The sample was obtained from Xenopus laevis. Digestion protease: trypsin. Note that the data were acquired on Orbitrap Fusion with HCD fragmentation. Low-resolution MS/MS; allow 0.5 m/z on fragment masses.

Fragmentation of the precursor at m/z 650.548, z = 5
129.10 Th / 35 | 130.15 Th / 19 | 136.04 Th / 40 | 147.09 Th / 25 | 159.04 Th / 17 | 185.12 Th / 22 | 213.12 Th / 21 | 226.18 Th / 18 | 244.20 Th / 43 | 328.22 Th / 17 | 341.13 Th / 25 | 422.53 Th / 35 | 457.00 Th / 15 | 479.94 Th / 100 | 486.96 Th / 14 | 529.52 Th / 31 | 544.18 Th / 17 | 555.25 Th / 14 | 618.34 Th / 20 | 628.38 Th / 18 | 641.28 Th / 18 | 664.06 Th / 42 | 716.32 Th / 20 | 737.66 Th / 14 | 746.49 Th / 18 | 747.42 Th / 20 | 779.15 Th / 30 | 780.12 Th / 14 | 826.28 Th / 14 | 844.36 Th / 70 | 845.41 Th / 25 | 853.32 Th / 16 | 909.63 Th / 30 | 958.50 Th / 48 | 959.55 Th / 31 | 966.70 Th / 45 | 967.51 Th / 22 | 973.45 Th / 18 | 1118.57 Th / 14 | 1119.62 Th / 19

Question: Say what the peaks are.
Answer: 129.10: y1-H2O+, 136.04: imm(Y), 147.09: y1+, 244.20: b4++, 479.94: y8++, 529.52: y9++, 618.34: y5+, 628.38: b10++, 664.06: b11++, 716.32: y12++, 737.66: b12++, 746.49: y6+, 779.15: b6+ or b13-H2O++, 909.63: b15++, 958.50: y8+, 959.55: y8+ isotope, 966.70: b16++, 1118.57: b9+

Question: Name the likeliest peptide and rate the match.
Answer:
1. SERNEYLLLHAFTENNFIVPDKPVFKK (almost certain)

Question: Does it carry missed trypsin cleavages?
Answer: The number of missed sites is 2: after R3 and K26.

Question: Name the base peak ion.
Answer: The peak at m/z 479.94 comes from y8++, that is, the last 8 residues (PDKPVFKK), charge 2+.

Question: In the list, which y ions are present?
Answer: y1, y5, y6, y8, y9 and y12.

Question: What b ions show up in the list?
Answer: b4, b9, b10, b11, b12, b15 and b16.